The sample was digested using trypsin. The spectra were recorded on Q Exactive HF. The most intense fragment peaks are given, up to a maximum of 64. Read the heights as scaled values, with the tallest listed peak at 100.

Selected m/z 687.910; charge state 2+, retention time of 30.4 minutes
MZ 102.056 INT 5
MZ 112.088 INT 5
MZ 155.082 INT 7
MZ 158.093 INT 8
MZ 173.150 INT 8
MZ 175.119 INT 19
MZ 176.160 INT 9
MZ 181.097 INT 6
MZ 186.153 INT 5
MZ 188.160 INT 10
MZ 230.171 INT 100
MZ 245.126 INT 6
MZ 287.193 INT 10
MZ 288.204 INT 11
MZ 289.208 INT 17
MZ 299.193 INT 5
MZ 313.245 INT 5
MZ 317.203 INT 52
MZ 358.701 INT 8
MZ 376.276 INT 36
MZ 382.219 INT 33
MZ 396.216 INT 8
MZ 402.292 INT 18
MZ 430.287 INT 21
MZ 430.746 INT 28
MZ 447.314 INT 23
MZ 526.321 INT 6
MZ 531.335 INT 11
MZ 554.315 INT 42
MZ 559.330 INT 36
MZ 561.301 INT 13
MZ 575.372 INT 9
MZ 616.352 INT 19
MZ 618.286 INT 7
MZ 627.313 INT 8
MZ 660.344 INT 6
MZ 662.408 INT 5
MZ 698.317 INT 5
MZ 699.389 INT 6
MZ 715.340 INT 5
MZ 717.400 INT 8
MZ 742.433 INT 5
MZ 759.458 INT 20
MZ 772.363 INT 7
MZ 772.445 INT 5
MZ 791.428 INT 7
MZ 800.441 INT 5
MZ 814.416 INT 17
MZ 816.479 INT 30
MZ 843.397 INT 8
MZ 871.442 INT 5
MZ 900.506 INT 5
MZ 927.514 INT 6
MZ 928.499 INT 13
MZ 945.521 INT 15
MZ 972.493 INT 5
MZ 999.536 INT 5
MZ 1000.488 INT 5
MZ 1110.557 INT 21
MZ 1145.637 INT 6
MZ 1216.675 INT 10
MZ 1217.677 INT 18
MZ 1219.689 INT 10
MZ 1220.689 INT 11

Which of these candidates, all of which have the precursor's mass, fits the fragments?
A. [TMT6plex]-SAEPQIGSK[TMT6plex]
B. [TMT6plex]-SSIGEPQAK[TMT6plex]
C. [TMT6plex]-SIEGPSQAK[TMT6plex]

C, peptide [TMT6plex]-SIEGPSQAK[TMT6plex]. Ion types: b and y; matched: 3 for A, 7 for B and 14 for C.

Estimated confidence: very high
Assigned peaks: 102.056 is E immonium, 230.171 is tag ion, 289.208 is a1, 317.203 is b1, 376.276 is y1, 402.292 is a2, 430.287 is b2, 447.314 is y2, 531.335 is a3, 559.330 is b3, 575.372 is y3, 616.352 is b4, 662.408 is y4, 742.433 is y5-NH3, 759.458 is y5, 772.445 is a6, 800.441 is b6, 816.479 is y6, 900.506 is a7, 927.514 is y7-H2O, 928.499 is b7, 945.521 is y7, 999.536 is b8